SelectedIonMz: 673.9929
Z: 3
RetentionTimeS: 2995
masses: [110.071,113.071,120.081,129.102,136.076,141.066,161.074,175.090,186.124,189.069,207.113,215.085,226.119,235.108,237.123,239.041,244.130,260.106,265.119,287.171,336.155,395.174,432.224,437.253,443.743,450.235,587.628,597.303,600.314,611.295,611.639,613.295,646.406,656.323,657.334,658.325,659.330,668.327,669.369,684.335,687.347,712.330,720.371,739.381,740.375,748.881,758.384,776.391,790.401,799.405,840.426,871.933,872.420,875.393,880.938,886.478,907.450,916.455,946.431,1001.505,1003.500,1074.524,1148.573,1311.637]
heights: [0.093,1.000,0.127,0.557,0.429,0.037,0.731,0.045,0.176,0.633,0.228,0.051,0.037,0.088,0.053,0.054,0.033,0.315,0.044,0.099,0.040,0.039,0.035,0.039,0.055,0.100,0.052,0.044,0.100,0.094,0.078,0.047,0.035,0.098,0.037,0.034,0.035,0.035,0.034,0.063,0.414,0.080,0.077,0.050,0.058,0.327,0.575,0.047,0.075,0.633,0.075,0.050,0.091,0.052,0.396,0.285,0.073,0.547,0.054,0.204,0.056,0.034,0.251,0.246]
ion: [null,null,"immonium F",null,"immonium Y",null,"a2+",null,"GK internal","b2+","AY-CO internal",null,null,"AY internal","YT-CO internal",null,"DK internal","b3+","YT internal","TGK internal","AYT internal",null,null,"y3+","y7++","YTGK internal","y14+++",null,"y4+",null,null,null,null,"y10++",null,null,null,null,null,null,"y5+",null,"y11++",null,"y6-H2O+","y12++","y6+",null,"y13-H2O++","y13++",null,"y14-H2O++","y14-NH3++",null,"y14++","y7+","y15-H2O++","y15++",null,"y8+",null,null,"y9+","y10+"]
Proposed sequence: GMAYTGKYFDKASYRVY
P(correct): 0.99
Lower-ranked matches: none
PTMs: none | Chemical formula: C94H134N22O26S | Theoretical neutral mass: 2018.9560 Da | Mass error: +0.4 ppm | Matched intensity: 73% | Bond coverage: 13 of 16 | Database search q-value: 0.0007 | Protein match: Transketolase (TKT, P29401) | Position in protein: 134-150 | Taxon: Homo sapiens | Measured neutral mass: 2018.957 Da

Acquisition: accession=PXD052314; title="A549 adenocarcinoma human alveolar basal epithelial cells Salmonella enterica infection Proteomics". Organisms in this study: Escherichia coli and Homo sapiens. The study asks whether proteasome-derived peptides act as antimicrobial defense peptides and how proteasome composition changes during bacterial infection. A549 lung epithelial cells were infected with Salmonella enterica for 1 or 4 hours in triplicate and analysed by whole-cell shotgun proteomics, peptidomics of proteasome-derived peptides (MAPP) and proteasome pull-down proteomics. Conditions of this sample: strain: A549; material: cells. Keep in mind that nobody digested this sample with a protease before measuring it. Precursors were fragmented using HCD; instrument: Orbitrap Exploris 480.